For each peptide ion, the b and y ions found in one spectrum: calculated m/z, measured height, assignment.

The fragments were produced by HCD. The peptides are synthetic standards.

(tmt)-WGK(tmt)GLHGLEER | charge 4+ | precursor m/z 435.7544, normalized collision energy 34
BEGIN PEAKS
175.12   13.0% y(1);
304.16   15.0% y(2);
370.69   15.0% y(6)²⁺;
379.90   11.0% b(6)³⁺;
398.91   15.0% b(7)³⁺;
415.77   5.0% b(3)²⁺;
433.20   15.0% y(3);
436.60   4.0% b(8)³⁺;
442.26   2.0% y(10)³⁺;
444.28   43.0% b(4)²⁺;
479.62   4.0% b(9)³⁺;
500.82   100.0% b(5)²⁺;
522.63   3.0% b(10)³⁺;
546.29   10.0% y(4);
569.35   5.0% b(6)²⁺;
597.86   4.0% b(7)²⁺;
603.31   48.0% y(5);
662.88   2.0% y(10)²⁺;
740.37   4.0% y(6)
END PEAKS

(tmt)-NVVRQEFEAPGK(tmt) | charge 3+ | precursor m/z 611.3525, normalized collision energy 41
BEGIN PEAKS
265.68   31.0% y(3)²⁺;
344.21   23.0% b(1);
349.73   18.0% b(4)²⁺;
376.28   23.0% y(1);
413.76   4.0% b(5)²⁺;
433.30   35.0% y(2);
443.28   37.0% b(2);
478.28   21.0% b(6)²⁺;
530.35   100.0% y(3);
542.35   32.0% b(3);
551.81   8.0% b(7)²⁺;
601.39   36.0% y(4);
616.34   39.0% b(8)²⁺;
645.85   1.0% y(9)²⁺;
651.85   11.0% b(9)²⁺;
695.39   3.0% y(10)²⁺;
698.45   6.0% b(4);
700.38   2.0% b(10)²⁺;
728.89   2.0% b(11)²⁺;
730.43   11.0% y(5);
744.92   4.0% y(11)²⁺;
877.50   9.0% y(6);
955.55   5.0% b(6);
1006.54   4.0% y(7);
1102.62   3.0% b(7);
1134.60   3.0% y(8);
1231.66   17.0% b(8);
1302.70   8.0% b(9)
END PEAKS

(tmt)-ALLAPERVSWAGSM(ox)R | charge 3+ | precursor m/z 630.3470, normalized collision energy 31
BEGIN PEAKS
175.12   63.0% y(1);
301.21   34.0% b(1);
414.29   37.0% b(2);
466.21   10.0% y(4);
490.81   73.0% b(7)²⁺;
527.38   50.0% b(3);
533.27   47.0% y(9)²⁺;
537.24   22.0% y(5);
540.34   10.0% b(8)²⁺;
583.86   17.0% b(9)²⁺;
598.41   100.0% b(4);
646.31   9.0% y(11)²⁺;
676.90   23.0% b(10)²⁺;
681.83   15.0% y(12)²⁺;
712.42   40.0% b(11)²⁺;
723.32   11.0% y(6);
738.37   17.0% y(13)²⁺;
740.93   49.0% b(12)²⁺;
784.44   59.0% b(13)²⁺;
794.92   28.0% y(14)²⁺;
810.36   26.0% y(7);
824.51   38.0% b(6);
857.96   43.0% b(14)²⁺;
909.42   20.0% y(8)
END PEAKS

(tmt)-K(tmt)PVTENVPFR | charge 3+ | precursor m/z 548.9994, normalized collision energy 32
BEGIN PEAKS
175.12   51.0% y(1);
294.22   100.0% b(1)²⁺;
342.74   3.0% b(2)²⁺;
392.28   19.0% b(3)²⁺;
419.24   15.0% y(3);
442.80   12.0% b(4)²⁺;
507.32   23.0% b(5)²⁺;
518.31   6.0% y(4);
529.79   12.0% y(9)²⁺;
564.34   73.0% b(6)²⁺;
587.43   21.0% b(1);
613.88   99.0% b(7)²⁺;
632.35   16.0% y(5);
662.41   8.0% b(8)²⁺;
735.94   18.0% b(9)²⁺;
761.39   10.0% y(6);
862.44   24.0% y(7);
961.51   5.0% y(8);
1058.56   72.0% y(9);
1226.75   2.0% b(7)
END PEAKS

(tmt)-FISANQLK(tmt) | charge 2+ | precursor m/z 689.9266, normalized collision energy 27
BEGIN PEAKS
376.28   75.0% y(1);
377.24   100.0% b(1);
489.36   32.0% y(2);
490.32   66.0% b(2);
501.81   3.0% y(7)²⁺;
577.35   34.0% b(3);
617.42   16.0% y(3);
648.39   20.0% b(4);
731.46   33.0% y(4);
762.43   15.0% b(5);
802.50   19.0% y(5);
889.53   63.0% y(6);
1002.61   39.0% y(7)
END PEAKS

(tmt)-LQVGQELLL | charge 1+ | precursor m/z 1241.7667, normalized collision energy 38
BEGIN PEAKS
343.25   58.0% b(1);
471.31   100.0% b(2);
570.38   27.0% b(3);
627.40   21.0% b(4);
755.46   29.0% b(5);
884.50   49.0% b(6);
997.59   16.0% b(7);
1110.67   5.0% b(8)
END PEAKS

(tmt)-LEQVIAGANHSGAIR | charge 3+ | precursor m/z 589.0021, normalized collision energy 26
BEGIN PEAKS
175.12   38.0% y(1);
288.20   4.0% y(2);
320.68   41.0% y(6)²⁺;
343.25   18.0% b(1);
359.24   3.0% y(3);
377.70   22.0% y(7)²⁺;
413.22   14.0% y(8)²⁺;
416.26   34.0% y(4);
441.73   45.0% y(9)²⁺;
472.30   44.0% b(2);
477.25   43.0% y(10)²⁺;
503.29   100.0% y(5);
533.79   17.0% y(11)²⁺;
583.33   78.0% y(12)²⁺
END PEAKS

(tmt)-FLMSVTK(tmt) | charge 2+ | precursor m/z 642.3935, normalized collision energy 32
BEGIN PEAKS
376.28   41.0% y(1);
377.24   100.0% b(1);
477.32   57.0% y(2);
490.32   76.0% b(2);
576.39   25.0% y(3);
621.36   53.0% b(3);
663.42   62.0% y(4);
708.40   26.0% b(4);
794.46   49.0% y(5);
807.46   18.0% b(5);
907.55   39.0% y(6)
END PEAKS